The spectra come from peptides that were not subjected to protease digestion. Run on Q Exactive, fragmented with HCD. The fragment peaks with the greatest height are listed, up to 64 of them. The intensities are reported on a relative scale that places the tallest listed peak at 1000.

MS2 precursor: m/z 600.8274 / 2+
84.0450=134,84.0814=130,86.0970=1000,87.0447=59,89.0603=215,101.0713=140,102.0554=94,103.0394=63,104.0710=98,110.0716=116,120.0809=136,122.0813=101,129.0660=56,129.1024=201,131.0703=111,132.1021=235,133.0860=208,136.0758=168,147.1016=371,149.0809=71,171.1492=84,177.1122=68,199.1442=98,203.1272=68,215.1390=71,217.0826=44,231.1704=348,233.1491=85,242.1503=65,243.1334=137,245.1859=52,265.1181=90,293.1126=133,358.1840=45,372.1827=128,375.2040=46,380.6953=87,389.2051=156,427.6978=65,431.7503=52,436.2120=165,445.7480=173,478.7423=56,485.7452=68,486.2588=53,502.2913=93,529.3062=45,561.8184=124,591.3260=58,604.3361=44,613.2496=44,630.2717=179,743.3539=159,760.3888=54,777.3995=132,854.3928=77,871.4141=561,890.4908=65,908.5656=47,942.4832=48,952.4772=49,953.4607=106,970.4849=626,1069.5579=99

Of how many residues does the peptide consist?
The peptide is 10 residues long.

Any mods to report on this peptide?
None to report.

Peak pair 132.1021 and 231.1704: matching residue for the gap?
The gap is 99.0683, which matches valine (V), residue mass 99.0684.

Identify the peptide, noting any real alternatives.
#1 KEEENLQVVL 99%

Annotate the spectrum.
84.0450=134 imm E-H2O,84.0814=130 imm K-NH3,86.0970=1000 imm L/I,87.0447=59 none,89.0603=215 none,101.0713=140 imm Q,102.0554=94 imm E,103.0394=63 none,104.0710=98 none,110.0716=116 none,120.0809=136 none,122.0813=101 none,129.0660=56 none,129.1024=201 none,131.0703=111 none,132.1021=235 y1,133.0860=208 none,136.0758=168 none,147.1016=371 none,149.0809=71 none,171.1492=84 internal VV-CO,177.1122=68 none,199.1442=98 internal VV,203.1272=68 none,215.1390=71 none,217.0826=44 none,231.1704=348 y2,233.1491=85 none,242.1503=65 internal LQ,243.1334=137 none,245.1859=52 none,265.1181=90 none,293.1126=133 none,358.1840=45 none,372.1827=128 b6++,375.2040=46 none,380.6953=87 none,389.2051=156 none,427.6978=65 b7-NH3++,431.7503=52 none,436.2120=165 b7++,445.7480=173 none,478.7423=56 none,485.7452=68 b8++,486.2588=53 none,502.2913=93 none,529.3062=45 none,561.8184=124 none,591.3260=58 none,604.3361=44 none,613.2496=44 b5-NH3,630.2717=179 b5,743.3539=159 b6,760.3888=54 none,777.3995=132 none,854.3928=77 b7-NH3,871.4141=561 b7,890.4908=65 none,908.5656=47 none,942.4832=48 a8,952.4772=49 b8-H2O,953.4607=106 b8-NH3,970.4849=626 b8,1069.5579=99 b9